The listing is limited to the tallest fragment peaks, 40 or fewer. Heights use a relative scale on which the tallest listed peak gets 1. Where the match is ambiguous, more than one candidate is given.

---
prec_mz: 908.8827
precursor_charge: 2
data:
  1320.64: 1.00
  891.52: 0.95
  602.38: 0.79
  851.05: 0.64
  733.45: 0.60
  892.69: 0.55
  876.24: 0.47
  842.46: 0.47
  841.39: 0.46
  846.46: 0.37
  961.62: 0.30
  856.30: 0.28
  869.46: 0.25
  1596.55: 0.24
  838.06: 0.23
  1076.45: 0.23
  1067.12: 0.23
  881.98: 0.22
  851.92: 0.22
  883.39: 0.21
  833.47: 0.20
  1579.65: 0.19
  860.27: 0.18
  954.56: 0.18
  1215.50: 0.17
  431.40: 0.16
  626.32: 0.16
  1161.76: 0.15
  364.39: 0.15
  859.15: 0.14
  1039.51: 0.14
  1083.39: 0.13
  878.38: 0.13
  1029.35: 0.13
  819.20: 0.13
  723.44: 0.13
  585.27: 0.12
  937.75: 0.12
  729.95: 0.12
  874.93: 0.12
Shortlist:
- QNSS(ph)PFDDLMGNNLGK (moderate)
- QNS(ph)SPFDDLMGNNLGK (very low)
Ion assignments (top candidate): 431.40: y4+, 585.27: y6-NH3+, 602.38: y6+, 733.45: y7+, 846.46: y8+, 856.30: b7+, 860.27: precursor-H3PO4++, 961.62: y9+, 1076.45: y10+, 1215.50: b10+, 1320.64: y12+, 1596.55: b14-NH3+

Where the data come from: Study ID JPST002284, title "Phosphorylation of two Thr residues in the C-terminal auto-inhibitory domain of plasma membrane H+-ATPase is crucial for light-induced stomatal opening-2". The sample comes from Arabidopsis thaliana. Experimental condition: material: guard cell protoplasts; extract: phosphopeptide enrichment (HAMMOC titania). The proteins had been digested by trypsin. MS/MS acquired on LTQ Orbitrap. Fragment tolerance: 0.5 m/z.